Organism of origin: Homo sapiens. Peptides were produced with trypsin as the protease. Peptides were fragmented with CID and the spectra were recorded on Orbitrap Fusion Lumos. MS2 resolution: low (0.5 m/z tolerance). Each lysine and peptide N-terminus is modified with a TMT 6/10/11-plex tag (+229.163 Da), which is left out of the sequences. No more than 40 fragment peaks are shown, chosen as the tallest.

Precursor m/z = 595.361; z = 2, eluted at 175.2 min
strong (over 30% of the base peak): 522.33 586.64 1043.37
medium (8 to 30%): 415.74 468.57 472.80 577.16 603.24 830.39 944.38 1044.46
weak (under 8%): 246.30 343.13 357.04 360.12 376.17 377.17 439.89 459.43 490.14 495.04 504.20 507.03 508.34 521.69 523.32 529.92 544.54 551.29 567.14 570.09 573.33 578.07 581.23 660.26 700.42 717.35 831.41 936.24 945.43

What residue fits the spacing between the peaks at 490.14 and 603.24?
The gap is 113.10, which matches leucine or isoleucine (L/I), residue mass 113.08.

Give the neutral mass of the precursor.
First m/z − 1.00728, then × 2: 1188.707 Da.

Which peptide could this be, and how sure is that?
LFIGGLNVQ
Reliability: almost certain, 99%

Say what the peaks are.
* 360.12 = y3 +NVQ
* 343.13 = b1 +L
* 490.14 = b2 +F
* 603.24 = b3 +I
* 660.26 = b4 +G
* 717.35 = b5 +G
* 830.39 = b6 +L
* 944.38 = b7 +N
* 1043.37 = b8 +V
* 570.09 = y6-NH3
* 586.64 = prec-H2O++
* 831.41 = b6 isotope
* 945.43 = b7 isotope
* 1044.46 = b8 isotope

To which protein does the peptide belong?
Heterogeneous nuclear ribonucleoprotein A0 (HNRNPA0, Q13151), residues 9 to 17.

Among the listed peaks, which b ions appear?
b1, b2, b3, b4, b5, b6, b7 and b8.

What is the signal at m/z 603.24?
Assignment for m/z 603.24: b3, i.e. the first 3 residues (LFI), charge 1+.